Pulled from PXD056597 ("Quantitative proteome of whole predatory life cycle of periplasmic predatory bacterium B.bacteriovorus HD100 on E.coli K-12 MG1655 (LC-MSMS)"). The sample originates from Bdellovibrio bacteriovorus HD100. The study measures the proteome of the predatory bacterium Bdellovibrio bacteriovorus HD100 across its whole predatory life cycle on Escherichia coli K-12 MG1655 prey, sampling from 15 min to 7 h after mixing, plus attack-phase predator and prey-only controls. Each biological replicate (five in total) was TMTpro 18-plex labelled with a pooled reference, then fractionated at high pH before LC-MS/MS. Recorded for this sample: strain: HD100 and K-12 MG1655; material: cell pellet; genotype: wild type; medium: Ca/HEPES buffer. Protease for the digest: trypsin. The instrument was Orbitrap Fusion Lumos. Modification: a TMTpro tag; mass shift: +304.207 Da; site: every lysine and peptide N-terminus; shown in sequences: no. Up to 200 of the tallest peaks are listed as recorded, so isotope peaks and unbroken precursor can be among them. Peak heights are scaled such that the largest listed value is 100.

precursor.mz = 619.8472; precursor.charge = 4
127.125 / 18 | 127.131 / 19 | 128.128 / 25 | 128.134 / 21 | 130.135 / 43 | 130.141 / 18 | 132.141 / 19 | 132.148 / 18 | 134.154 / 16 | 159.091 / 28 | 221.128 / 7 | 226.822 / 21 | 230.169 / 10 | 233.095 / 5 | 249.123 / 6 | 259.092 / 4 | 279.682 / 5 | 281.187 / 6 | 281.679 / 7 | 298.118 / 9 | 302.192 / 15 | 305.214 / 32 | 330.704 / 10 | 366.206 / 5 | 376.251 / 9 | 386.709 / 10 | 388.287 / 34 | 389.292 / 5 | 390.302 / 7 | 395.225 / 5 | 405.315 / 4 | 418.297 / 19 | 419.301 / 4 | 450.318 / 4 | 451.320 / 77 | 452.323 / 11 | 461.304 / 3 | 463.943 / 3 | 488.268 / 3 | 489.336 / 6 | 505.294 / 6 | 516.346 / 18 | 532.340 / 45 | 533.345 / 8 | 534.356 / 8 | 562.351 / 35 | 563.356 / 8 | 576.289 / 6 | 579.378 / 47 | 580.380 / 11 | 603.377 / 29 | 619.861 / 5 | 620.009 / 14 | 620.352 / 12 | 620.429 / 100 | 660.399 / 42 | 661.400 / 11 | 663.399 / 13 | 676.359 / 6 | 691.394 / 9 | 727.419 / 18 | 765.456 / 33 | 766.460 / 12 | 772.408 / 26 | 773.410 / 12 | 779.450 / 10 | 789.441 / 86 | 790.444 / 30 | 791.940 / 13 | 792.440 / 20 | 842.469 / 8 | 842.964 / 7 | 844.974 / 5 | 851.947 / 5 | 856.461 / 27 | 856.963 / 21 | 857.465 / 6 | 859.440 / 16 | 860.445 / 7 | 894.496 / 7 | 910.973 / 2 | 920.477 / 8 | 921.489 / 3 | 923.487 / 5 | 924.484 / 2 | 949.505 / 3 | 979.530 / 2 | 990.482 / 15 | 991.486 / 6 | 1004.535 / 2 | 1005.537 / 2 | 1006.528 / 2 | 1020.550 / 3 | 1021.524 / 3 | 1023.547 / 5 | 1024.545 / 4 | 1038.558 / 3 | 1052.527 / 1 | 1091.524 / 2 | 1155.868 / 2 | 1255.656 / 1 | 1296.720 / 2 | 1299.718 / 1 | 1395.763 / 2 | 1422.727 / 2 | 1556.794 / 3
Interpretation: INAGEMTKEEWQK
Probability: 99%
Not ruled out: none
PTMs: only the fixed ones
Monoisotopic mass: 2475.3613 Da
Error: -0.7 ppm
Bond coverage: 12 of 12
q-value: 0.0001
From protein: Uncharacterized protein (Bd1072, Q6MP00)
Position in protein: 21-33
Protein's organism: Bdellovibrio bacteriovorus
Order not fixed by the main ion series: none
Peak annotations: reporter = 127.125 | reporter = 127.131 | reporter = 128.128 | reporter = 128.134 | reporter = 130.135 | reporter = 130.141 | reporter = 132.141 | reporter = 132.148 | reporter = 134.154 | imm(W) = 159.091 | int. MT = 233.095 | int. EE = 259.092 | y2-NH3²⁺ = 281.679 | intact tag = 305.214 | a1 = 390.302 | b1 = 418.297 | b1+i = 419.301 | y1 = 451.320 | y1+i = 452.323 | int. TK-H2O = 516.346 | b2 = 532.340 | b2+i = 533.345 | int. TK = 534.356 | y2-NH3 = 562.351 | y2-NH3+i = 563.356 | y2 = 579.378 | y2+i = 580.380 | b3 = 603.377 | b4 = 660.399 | b4+i = 661.400 | int. TKE = 663.399 | int. KEE = 691.394 | b8²⁺ = 727.419 | y3 = 765.456 | y3+i = 766.460 | b5-NH3 = 772.408 | b5-NH3+i = 773.410 | b5 = 789.441 | b5+i = 790.444 | b9²⁺ = 791.940 | int. TKEE = 792.440 | b10²⁺ = 856.461 | b10²⁺+i = 856.963 | b10²⁺+2i = 857.465 | y4 = 894.496 | b6 = 920.477 | b11²⁺ = 949.505 | y5-H2O = 1005.537 | b7 = 1021.524 | y5 = 1023.547 | y5+i = 1024.545